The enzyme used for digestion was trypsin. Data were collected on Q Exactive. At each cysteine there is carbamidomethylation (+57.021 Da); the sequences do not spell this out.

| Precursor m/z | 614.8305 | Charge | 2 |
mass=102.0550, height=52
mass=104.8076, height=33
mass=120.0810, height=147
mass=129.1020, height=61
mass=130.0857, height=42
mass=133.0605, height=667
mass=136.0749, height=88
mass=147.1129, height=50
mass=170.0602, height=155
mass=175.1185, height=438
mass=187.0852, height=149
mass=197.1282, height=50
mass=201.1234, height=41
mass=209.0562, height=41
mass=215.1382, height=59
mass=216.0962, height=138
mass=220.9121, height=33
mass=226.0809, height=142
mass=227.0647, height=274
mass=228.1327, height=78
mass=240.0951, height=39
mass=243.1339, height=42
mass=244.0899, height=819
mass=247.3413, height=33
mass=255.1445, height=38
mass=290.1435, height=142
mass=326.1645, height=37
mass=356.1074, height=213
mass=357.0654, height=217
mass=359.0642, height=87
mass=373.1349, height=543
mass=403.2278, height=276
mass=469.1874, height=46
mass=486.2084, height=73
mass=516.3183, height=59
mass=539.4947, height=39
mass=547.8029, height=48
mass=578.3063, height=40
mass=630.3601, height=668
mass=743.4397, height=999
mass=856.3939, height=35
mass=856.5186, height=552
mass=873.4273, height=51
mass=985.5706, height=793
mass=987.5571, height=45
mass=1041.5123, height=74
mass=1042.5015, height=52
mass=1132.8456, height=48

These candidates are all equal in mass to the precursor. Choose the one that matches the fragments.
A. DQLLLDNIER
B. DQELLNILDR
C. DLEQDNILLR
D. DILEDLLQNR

DQELLNILDR, labeled B. b and y ions that find a matching peak: 3 for A, 10 for B, 2 for C and 1 for D.

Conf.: 0.99
Peaks accounted for:
- E immonium, 102.06
- y1, 175.12
- EL-CO internal, 215.14
- a2, 216.10
- b2-H2O, 226.08
- b2-NH3, 227.06
- LN internal, 228.13
- EL internal, 243.13
- b2, 244.09
- y2, 290.14
- b3-NH3, 356.11
- b3, 373.13
- y3, 403.23
- b4-NH3, 469.19
- y4, 516.32
- y5, 630.36
- y6, 743.44
- y7, 856.52
- y8, 985.57